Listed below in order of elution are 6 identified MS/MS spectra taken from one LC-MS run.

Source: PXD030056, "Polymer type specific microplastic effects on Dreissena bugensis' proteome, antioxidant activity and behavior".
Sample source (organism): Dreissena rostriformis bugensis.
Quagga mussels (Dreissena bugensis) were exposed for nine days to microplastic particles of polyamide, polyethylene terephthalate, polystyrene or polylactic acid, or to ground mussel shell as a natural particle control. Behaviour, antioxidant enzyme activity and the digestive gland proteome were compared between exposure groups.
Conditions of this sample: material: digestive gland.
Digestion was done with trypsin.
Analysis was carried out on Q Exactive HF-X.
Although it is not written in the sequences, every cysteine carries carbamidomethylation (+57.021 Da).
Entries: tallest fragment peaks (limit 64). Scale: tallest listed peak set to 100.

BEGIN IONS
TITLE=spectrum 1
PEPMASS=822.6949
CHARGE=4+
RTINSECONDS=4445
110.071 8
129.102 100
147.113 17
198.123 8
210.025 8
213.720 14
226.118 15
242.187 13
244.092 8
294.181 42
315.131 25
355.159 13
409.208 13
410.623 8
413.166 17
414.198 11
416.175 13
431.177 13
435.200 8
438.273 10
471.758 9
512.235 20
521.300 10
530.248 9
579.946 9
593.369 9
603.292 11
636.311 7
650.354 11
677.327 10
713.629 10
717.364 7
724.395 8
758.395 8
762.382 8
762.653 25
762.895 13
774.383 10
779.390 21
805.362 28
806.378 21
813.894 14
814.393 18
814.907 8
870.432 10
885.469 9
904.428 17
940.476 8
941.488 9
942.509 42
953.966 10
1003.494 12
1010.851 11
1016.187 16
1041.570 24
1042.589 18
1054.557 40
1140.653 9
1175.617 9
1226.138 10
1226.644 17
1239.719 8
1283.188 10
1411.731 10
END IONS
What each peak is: 147.113 (y1), 438.273 (y4), 942.509 (y8), 471.758 (y8++), 1041.570 (y9), 521.300 (y9++), 1140.653 (y10), 1239.719 (y11), 1054.557 (y18++), 1175.617 (y20++), 1226.138 (y21++), 1016.187 (y26+++), 242.187 (b2), 724.395 (b6), 129.102 (y1-H2O), 355.159 (internal PQE), 110.071 (immonium H), 1226.644 (y21++ M+1)
Likeliest peptide: IKPQEQLTLEPYERDHAVVVGQYRPPPK (0.90)
Modified residues: none
Formula: C149H235N41O43
Intensity explained: 38%
Cleavages seen: 11 of 27
Neutral mass: 3286.750 Da

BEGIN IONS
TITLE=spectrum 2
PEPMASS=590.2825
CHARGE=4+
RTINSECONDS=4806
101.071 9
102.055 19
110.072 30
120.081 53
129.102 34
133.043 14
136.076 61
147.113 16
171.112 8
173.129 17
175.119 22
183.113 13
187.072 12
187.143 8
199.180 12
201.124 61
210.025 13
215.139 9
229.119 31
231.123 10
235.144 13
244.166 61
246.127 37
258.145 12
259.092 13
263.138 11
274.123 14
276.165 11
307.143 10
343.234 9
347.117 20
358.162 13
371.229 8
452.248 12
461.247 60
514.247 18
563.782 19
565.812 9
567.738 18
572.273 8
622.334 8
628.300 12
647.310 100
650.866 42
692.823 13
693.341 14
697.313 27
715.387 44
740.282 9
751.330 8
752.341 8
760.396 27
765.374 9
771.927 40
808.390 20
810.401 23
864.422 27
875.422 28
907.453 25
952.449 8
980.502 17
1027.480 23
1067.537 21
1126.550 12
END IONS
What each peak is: 175.119 (y1), 276.165 (y2), 461.247 (y4), 231.123 (y4++), 647.310 (y6), 760.396 (y7), 875.422 (y8), 751.330 (b7), 864.422 (b8), 1027.480 (b9), 514.247 (b9++), 1126.550 (b10), 563.782 (b10++), 628.300 (b11++), 692.823 (b12++), 572.273 (y5-H2O), 358.162 (internal VEE), 101.071 (immonium Q), 102.055 (immonium E), 110.072 (immonium H), 136.076 (immonium Y)
Likeliest peptide: KHPDADSLYVEEVDLGEGQTR (0.99)
Modified residues: none
Formula: C100H156N28O38
Intensity explained: 38%
Cleavages seen: 12 of 20
Neutral mass: 2357.101 Da
Likely also present: ISGLIYEETR (2+, m/z 590.82): 201.124 (b2), 258.145 (b3), 371.229 (b4), 697.313 (y5), 810.401 (y6), 980.502 (y8), 1067.537 (y9)

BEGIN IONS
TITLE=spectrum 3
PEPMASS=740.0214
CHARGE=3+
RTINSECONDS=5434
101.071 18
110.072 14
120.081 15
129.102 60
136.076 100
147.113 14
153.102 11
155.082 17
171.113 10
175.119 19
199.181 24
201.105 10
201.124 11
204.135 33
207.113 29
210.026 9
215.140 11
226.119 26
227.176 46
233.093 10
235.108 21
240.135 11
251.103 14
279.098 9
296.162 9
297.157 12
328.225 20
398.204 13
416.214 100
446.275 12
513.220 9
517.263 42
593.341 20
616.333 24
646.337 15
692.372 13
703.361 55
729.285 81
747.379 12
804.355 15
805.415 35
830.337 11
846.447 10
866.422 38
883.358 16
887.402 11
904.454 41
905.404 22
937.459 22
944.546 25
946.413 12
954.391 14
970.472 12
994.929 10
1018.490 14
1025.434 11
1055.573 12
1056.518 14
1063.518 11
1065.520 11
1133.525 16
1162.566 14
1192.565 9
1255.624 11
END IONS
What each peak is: 175.119 (y1), 446.275 (y4), 593.341 (y5), 1255.624 (y10), 692.372 (y11++), 805.415 (y13++), 970.472 (y16++), 279.098 (b2), 904.454 (y15-NH3++), 804.355 (b13-H2O++), 251.103 (a2), 120.081 (immonium F), 136.076 (immonium Y)
Likeliest peptide: YDDTNPEKEEEKFFTGIR (0.90)
Modified residues: none
Formula: C98H144N24O35
Intensity explained: 23%
Cleavages seen: 7 of 17
Neutral mass: 2217.042 Da

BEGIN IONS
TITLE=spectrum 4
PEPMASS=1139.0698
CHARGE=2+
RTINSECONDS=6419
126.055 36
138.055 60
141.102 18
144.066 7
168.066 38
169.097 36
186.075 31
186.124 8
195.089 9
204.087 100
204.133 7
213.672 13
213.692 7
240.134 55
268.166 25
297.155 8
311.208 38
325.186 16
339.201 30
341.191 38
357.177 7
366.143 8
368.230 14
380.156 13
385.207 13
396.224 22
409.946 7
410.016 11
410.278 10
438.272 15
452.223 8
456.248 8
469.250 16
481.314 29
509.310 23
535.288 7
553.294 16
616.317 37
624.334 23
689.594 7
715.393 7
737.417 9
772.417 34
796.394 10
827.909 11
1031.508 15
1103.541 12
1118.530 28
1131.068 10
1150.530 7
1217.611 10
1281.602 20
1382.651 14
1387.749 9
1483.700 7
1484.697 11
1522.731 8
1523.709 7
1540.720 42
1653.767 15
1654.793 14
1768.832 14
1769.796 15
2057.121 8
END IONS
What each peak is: 204.133 (y2), 341.191 (y3), 469.250 (y4), 616.317 (y5), 715.393 (y6), 772.417 (y7), 1031.508 (y9), 1118.530 (y10), 1281.602 (y11), 1382.651 (y12), 1483.700 (y13), 1540.720 (y14), 1768.832 (y16), 1103.541 (y21++), 169.097 (b2), 240.134 (b3), 339.201 (b4), 396.224 (b5), 509.310 (b6), 624.334 (b7), 737.417 (b8), 186.124 (y2-H2O), 452.223 (y4-NH3), 1523.709 (y14-NH3), 141.102 (a2), 311.208 (a4), 368.230 (a5), 481.314 (a6), 195.089 (internal HG), 268.166 (internal PAV), 325.186 (internal PAVG), 385.207 (internal VGID), 438.272 (internal PAVGI), 553.294 (internal PAVGID), 1484.697 (y13 M+1)
Likeliest peptide: APAVGIDLGTTYSCVGVFQHGK (0.99)
Modified residues: only the fixed ones
Formula: C101H157N27O31S
Intensity explained: 59%
Cleavages seen: 19 of 21
Neutral mass: 2276.125 Da

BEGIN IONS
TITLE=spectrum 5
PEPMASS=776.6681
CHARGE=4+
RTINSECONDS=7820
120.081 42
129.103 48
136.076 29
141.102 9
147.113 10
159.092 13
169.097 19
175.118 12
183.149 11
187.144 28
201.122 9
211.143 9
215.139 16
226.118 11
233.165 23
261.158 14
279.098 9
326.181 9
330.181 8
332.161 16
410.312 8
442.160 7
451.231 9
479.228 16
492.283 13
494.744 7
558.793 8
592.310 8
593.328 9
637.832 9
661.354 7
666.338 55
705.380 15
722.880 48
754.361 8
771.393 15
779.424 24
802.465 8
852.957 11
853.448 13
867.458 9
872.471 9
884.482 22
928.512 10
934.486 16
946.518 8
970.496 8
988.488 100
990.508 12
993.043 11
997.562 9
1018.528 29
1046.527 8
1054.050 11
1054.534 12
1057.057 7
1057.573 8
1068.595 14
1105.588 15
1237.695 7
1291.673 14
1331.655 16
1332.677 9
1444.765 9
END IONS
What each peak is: 175.118 (y1), 705.380 (y6), 988.488 (y9), 494.744 (y9++), 558.793 (y10++), 637.832 (y12++), 1331.655 (y13), 666.338 (y13++), 1444.765 (y14), 722.880 (y14++), 779.424 (y15++), 852.957 (y16++), 934.486 (y17++), 1018.528 (y19++), 1054.050 (y20++), 771.393 (b7), 884.482 (b8), 997.562 (b9), 1068.595 (b10), 226.118 (b2-H2O), 754.361 (b7-NH3), 867.458 (b8-NH3), 141.102 (internal AP-CO), 169.097 (internal AP), 187.144 (internal IT-CO), 215.139 (internal IT), 233.165 (internal FI-CO), 261.158 (internal FI), 332.161 (internal PAY), 479.228 (internal PAYF), 592.310 (internal PAYFI), 120.081 (immonium F), 136.076 (immonium Y)
Likeliest peptide: DKLANTQLIAPAYFILGGTKPGEGCVITR (0.99)
Modified residues: only the fixed ones
Formula: C139H227N37O41S
Intensity explained: 67%
Cleavages seen: 14 of 28
Neutral mass: 3102.643 Da

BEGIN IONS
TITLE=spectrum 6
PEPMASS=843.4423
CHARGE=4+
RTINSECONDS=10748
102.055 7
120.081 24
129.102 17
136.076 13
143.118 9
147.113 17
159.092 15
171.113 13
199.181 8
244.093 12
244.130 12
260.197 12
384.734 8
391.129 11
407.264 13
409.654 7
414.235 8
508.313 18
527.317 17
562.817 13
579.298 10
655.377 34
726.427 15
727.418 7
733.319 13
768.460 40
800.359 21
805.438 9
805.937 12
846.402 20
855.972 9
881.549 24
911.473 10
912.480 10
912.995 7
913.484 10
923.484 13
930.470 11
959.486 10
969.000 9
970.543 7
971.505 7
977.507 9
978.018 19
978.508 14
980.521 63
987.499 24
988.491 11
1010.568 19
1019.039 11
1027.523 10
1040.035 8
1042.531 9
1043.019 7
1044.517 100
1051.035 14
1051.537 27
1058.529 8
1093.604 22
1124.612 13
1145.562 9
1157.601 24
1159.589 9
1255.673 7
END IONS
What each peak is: 147.113 (y1), 260.197 (y2), 407.264 (y3), 508.313 (y4), 726.427 (y6), 930.470 (y8), 987.499 (y9), 1044.517 (y10), 1157.601 (y11), 579.298 (y11++), 1058.529 (y19++), 171.113 (b2), 414.235 (b4), 527.317 (b5), 655.377 (b6), 768.460 (b7), 384.734 (b7++), 881.549 (b8), 562.817 (b10++), 1255.673 (b11), 855.972 (b15++), 912.995 (b16++), 977.507 (b17++), 1051.035 (b18++), 129.102 (y1-H2O), 980.521 (y10-CH4SO), 1093.604 (y11-CH4SO), 969.000 (b17-NH3++), 1042.531 (b18-NH3++), 143.118 (a2), 244.093 (internal EN), 244.130 (internal DK), 391.129 (internal NEM[Oxidation]), 102.055 (immonium E), 120.081 (immonium F), 1051.537 (b18++ M+1)
Likeliest peptide: VADKIQLIENMLDKVNEM[Oxidation]IIGGGM[Oxidation]AFTFLK (0.99)
Modified residues: oxidation on M18 and oxidation on M24
Formula: C150H248N36O45S3
Intensity explained: 68%
Cleavages seen: 21 of 29
Neutral mass: 3369.740 Da